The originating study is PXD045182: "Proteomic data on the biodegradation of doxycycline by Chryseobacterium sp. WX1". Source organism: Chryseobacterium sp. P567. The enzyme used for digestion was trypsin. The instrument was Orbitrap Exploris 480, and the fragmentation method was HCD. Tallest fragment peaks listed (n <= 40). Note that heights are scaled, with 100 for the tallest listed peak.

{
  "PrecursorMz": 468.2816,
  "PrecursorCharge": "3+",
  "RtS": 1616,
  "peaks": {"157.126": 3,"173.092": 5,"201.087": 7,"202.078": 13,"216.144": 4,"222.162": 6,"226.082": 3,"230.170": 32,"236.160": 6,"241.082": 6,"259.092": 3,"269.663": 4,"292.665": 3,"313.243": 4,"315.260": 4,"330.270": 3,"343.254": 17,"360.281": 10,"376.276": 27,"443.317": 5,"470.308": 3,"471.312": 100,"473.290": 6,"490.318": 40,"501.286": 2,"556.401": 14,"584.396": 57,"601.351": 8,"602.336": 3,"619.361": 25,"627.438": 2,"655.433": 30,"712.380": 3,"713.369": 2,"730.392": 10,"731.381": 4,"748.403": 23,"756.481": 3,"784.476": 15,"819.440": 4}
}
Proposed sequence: [TMT6plex]-LQIAEENK[TMT6plex]
Confidence: 99%
Modified residues: a TMT 6/10/11-plex tag on the N-terminus and a TMT 6/10/11-plex tag on K8; Monoisotopic mass: 1401.8233 Da; Matched intensity: 87%; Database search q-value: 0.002
Matched peaks:
376.276  y1
490.318  y2
619.361  y3
748.403  y4
819.440  y5
343.254  b1
471.312  b2
584.396  b3
655.433  b4
784.476  b5
473.290  y2-NH3
601.351  y3-H2O
602.336  y3-NH3
730.392  y4-H2O
731.381  y4-NH3
315.260  a1
443.317  a2
556.401  a3
627.438  a4
756.481  a5
173.092  AE-CO internal
201.087  AE internal
241.082  EE-H2O internal
259.092  EE internal
230.170  cleaved tag